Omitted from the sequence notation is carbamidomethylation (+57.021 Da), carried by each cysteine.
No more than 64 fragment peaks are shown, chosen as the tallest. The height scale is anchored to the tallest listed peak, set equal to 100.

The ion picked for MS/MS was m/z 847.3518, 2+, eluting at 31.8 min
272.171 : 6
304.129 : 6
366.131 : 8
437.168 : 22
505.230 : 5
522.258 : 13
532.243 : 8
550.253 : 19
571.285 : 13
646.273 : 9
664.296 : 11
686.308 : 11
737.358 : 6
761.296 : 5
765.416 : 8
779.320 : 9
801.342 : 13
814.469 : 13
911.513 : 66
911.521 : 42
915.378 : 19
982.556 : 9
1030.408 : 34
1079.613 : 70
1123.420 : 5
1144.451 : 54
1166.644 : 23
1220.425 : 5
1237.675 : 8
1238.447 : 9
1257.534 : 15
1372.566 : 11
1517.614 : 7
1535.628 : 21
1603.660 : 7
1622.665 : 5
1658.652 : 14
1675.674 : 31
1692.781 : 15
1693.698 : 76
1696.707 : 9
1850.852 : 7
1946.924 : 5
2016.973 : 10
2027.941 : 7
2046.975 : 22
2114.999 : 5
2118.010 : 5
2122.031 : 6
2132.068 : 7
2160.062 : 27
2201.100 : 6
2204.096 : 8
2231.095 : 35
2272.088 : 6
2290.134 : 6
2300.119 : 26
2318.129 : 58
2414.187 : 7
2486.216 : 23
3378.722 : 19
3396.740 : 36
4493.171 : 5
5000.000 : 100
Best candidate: ASYDLNDNDDDPSPR
Confidence: firm, 99%
Could also be: none found
Modified residues: none | Bond coverage: 12 of 14 | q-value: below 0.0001 | Residues the ladder does not order: P12-S13, P14-R15
Annotated peaks: 1693.70 prec+; 1144.45 y10+; 1030.41 y9+; 437.17 b4+; 1535.63 y13+; 915.38 y8+; 550.25 b5+; 1257.53 y11+; 571.29 y5+; 801.34 y7+; 522.26 a5+; 686.31 y6+; 664.30 b6+; 1372.57 y12+; 1238.45 b11+; 779.32 b7+; 366.13 SYD internal; 532.24 b5-H2O+; 1517.61 y13-H2O+; 304.13 b3-H2O+; 272.17 y2+; 1622.67 y14+; 1123.42 b10+; 1220.43 b11-H2O+

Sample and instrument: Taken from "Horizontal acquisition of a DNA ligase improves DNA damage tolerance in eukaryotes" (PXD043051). In terms of species, the sample is from Adineta vaga. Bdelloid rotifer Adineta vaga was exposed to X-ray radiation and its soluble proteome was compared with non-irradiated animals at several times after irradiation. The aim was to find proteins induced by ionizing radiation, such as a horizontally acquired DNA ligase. The sample: material: whole animal soluble protein extract. The proteins underwent trypsin digestion. The mass spectrometer was timsTOF Pro.